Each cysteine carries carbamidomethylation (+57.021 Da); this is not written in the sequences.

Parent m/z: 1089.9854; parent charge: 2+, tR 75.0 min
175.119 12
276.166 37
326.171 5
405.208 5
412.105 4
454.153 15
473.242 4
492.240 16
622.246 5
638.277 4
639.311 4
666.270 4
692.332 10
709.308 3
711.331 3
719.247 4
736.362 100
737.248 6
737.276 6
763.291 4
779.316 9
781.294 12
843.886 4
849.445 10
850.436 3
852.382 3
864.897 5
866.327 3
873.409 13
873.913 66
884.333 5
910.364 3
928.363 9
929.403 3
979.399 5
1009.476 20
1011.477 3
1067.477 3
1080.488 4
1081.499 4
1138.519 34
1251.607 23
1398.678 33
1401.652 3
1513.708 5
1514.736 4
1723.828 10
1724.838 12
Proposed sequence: GASTDPLDFIECIPFSETR + an aluminium ion in place of three protons (+23.958 Da) (site open)
Estimated probability: 0.90
Organism: Caulobacter vibrioides | Precursor neutral mass: 2177.956 Da
Labelled peaks: y1 at 175.119; y2 at 276.166; internal-PLD at 326.171; y3 at 405.208; internal-PLDF at 473.242; y4 at 492.240; a7 at 638.277; y5 at 639.311; b7 at 666.270; y6 at 736.362; b8 at 781.294; y7 at 849.445; b9 at 928.363; y8 at 1009.476; y9 at 1138.519; y10 at 1251.607; y11 at 1398.678; y12 at 1513.708; y14 at 1723.828; y14 iso1 at 1724.838

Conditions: Organism: Caulobacter vibrioides. The study maps protein interaction partners of the cell-division regulator DipM and its autolysin targets in Caulobacter crescentus by crosslinking co-immunoprecipitation and mass spectrometry. These runs belong to the SdpA-FLAG bait experiment, in which the FLAG-tagged lytic transglycosylase SdpA is compared with an untagged SdpA control strain. Recorded for this sample: strain: NA1000 derivative; material: cells; extract: anti-FLAG co-immunoprecipitation after formaldehyde crosslinking. The proteins underwent trypsin digestion. MS/MS on Q Exactive Plus, fragmentation by HCD.